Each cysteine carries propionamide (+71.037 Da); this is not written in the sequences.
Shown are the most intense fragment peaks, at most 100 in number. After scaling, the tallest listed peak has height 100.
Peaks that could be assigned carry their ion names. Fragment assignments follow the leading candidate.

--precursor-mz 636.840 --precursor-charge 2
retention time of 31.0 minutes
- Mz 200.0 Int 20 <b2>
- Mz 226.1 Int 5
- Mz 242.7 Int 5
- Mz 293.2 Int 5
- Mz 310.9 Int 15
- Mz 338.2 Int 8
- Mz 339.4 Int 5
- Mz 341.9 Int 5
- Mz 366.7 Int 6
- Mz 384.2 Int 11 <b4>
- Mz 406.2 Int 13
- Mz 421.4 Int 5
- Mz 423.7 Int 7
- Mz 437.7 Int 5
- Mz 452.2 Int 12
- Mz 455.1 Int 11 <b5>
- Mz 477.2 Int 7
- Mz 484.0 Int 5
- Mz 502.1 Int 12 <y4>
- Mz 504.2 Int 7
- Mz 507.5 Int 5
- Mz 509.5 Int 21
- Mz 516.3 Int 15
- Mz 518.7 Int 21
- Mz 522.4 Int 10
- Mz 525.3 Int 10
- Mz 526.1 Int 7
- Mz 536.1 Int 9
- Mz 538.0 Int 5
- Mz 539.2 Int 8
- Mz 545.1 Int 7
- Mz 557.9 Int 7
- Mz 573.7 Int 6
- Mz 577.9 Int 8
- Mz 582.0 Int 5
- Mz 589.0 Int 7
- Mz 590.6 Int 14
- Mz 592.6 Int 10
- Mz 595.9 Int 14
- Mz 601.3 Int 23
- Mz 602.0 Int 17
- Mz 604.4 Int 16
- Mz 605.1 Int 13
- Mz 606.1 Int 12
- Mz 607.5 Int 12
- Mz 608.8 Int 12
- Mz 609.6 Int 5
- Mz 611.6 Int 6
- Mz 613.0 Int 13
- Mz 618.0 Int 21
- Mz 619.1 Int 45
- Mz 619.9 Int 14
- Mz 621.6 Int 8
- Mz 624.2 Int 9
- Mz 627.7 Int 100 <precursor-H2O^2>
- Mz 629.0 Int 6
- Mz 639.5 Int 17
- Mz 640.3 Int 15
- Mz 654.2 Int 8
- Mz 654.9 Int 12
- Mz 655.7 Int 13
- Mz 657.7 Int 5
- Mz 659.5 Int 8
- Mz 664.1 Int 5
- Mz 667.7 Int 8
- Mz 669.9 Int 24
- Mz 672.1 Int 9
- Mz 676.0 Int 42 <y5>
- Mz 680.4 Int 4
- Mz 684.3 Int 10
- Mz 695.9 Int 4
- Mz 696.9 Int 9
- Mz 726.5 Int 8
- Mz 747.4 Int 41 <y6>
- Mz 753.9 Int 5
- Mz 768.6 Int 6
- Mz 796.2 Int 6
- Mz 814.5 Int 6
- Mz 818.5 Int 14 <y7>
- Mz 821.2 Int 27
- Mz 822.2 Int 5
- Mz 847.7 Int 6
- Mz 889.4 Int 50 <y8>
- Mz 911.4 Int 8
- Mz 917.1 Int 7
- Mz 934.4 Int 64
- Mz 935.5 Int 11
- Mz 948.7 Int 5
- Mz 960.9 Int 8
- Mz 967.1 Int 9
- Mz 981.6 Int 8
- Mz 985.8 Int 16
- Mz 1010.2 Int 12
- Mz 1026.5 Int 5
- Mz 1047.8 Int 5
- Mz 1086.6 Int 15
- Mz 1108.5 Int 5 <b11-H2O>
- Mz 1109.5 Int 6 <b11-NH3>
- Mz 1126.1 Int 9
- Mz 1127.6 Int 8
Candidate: QAALAAACQQVK (confidence 0.99)
Elemental formula: C53H93N17O17S
Theoretical neutral mass: 1271.6656 Da
Explained intensity: 25%
Bond coverage: 6 of 11
Taxon: Desulfovibrio falkowii
Observed mass: 1271.665 Da
Residues whose order the peaks leave open: Q1-A2, A3-L4, Q9-K12

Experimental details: Source species: Desulfovibrio falkowii. Cell pellets sonicated; 10 µg protein on C18 Empore stage-tip, DTT reduction, alkylation, on-tip trypsin digestion; nanoLC (Magic C18AQ) with LTQ-Orbitrap XL, label-free. Sample details: strain: G11 (DSM 7057); material: cells; medium: heterotrophic (acetate/H2/CO2/sulphate); time: late exponential phase. Proteolysis was carried out with trypsin. The experiment used CID for fragmentation. Fragment masses are of low resolution, good to about 0.5 m/z.